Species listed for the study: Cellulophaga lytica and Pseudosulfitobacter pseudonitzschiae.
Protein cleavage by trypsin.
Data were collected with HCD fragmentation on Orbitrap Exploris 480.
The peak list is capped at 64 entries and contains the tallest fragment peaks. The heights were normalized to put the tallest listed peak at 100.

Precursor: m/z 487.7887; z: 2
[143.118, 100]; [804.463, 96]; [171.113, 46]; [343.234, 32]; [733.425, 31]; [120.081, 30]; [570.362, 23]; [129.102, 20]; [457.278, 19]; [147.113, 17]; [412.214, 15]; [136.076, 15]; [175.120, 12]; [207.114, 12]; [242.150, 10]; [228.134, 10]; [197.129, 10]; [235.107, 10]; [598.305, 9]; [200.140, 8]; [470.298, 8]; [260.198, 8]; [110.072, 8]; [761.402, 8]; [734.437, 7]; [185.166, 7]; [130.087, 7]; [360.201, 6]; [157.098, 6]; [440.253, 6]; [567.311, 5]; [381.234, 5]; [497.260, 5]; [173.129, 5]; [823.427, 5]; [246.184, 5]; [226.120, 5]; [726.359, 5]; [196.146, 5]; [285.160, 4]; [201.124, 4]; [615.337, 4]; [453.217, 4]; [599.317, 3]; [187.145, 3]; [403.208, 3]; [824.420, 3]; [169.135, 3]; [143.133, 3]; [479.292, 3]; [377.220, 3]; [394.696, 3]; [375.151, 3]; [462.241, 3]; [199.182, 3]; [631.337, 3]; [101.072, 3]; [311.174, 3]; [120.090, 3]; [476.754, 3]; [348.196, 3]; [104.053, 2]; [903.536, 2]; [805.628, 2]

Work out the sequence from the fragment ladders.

Since the precursor at m/z 487.7887 has charge 2+, its neutral mass is 973.563 Da.

The y-ion series, read from the C-terminus, with a start of 19.018 (water plus a proton):
y1 147.113: +128.095 = K
y2 246.184: +99.071 = V
y3 343.234: +97.050 = P
y4 457.278: +114.044 = N
y5 570.362: +113.084 = L/I
y6 733.425: +163.063 = Y
y7 804.463: +71.038 = A
y8 903.536: +99.073 = V
Last y -> MH+ (whole peptide): 71.03 = A

Stepping through the b ions from the N-terminus, beginning from a proton (1.007):
b2 171.113: +170.106 = possibly A + V, or G + L/I (order not shown)
b3 242.150: +71.037 = A

AVAYINPVK, calculated mass 973.560 Da, is the peptide that was matched. Note that the steps do not separate L from I.

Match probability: 0.99
Fragment annotation:
* 143.118 = a2
* 804.463 = y7
* 171.113 = b2
* 343.234 = y3
* 733.425 = y6
* 570.362 = y5
* 129.102 = y1-H2O
* 457.278 = y4
* 147.113 = y1
* 136.076 = imm Y
* 207.114 = internal AY-CO
* 242.150 = b3
* 228.134 = internal IN
* 197.129 = internal PV
* 235.107 = internal AY
* 200.140 = internal IN-CO
* 130.087 = y1-NH3
* 440.253 = y4-NH3
* 246.184 = y2
* 169.135 = internal PV-CO
* 311.174 = internal NPV
* 903.536 = y8